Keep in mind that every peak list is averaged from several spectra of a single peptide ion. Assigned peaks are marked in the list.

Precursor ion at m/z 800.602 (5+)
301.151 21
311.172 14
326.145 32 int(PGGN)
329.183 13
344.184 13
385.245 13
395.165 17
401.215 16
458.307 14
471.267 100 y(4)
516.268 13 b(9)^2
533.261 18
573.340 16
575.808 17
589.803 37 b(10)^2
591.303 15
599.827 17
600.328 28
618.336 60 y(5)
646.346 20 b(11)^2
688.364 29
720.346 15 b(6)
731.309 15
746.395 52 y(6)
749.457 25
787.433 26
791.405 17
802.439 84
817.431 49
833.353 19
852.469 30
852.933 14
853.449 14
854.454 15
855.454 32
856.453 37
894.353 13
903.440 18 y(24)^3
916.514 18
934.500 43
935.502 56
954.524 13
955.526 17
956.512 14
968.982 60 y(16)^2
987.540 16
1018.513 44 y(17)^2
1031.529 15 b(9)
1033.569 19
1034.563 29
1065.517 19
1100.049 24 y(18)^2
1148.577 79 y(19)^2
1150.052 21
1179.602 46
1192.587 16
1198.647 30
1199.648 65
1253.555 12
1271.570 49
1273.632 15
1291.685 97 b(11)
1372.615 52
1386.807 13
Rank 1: IPAWDHPTLFIPGGNSPYVSEQYRDDLLAQFPQAR - 0.90
Modified residues: none
Elemental formula: C184H268N48O53
Share of listed intensity explained: 35%
Cleavages seen: 11 of 34
Stretches of unproven order: I1-H6, P7-L9, P12-S16, S20-A29, P32-R35

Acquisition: The sample was sourced from Escherichia coli. Fragmentation used: HCD.